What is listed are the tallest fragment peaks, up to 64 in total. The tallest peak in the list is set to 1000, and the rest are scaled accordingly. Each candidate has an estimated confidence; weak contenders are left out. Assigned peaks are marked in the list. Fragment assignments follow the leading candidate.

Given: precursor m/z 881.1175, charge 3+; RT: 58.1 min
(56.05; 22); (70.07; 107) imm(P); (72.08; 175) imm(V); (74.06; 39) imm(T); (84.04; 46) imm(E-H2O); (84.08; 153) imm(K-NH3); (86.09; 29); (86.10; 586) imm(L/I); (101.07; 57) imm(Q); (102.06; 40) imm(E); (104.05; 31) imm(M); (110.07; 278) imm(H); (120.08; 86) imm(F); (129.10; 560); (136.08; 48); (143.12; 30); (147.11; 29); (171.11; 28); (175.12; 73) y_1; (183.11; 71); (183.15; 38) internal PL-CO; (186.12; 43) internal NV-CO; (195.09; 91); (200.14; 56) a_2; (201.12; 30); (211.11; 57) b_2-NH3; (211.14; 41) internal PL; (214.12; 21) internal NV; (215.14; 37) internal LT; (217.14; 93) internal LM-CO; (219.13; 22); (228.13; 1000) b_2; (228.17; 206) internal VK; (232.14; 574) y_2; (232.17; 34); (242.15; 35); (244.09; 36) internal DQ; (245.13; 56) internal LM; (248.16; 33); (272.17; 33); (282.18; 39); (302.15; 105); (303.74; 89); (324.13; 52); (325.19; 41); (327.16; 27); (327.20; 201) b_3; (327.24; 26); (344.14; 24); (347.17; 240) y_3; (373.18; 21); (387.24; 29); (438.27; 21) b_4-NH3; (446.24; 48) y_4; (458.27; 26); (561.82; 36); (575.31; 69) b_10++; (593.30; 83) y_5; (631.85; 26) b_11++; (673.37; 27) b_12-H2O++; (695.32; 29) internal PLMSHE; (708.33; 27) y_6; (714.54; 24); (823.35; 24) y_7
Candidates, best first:
* LNVKPLMSHELTLDQVDDFVN(deam)GR, 99%
PTMs: deamidation on N21
Chemical formula: C115H185N31O38S
Mass error: +3.4 ppm
Explained intensity: 74%
Backbone bonds with an ion: 11 of 22
From protein: Threonine dehydrogenase or Mannitol dehydrogenase (Mdh) (FTRO_0013510, A0A3F3GZ18)
Protein positions: 300-322
Species: Fructobacillus tropaeoli
Measured neutral mass: 2640.331 Da
Order not fixed by the main ion series: L1-N2, K4-E10, T12-V16

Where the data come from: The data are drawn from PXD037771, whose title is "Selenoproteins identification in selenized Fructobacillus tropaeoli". Sample: Fructobacillus tropaeoli. The sample: strain: CRL 2034; material: cell-free extract; medium: MRSf; time: 24 h growth; extract: size-exclusion chromatography selenium peak fraction, trypsin digest. The digesting enzyme was trypsin. Instrument: Q Exactive HF; fragmentation: HCD.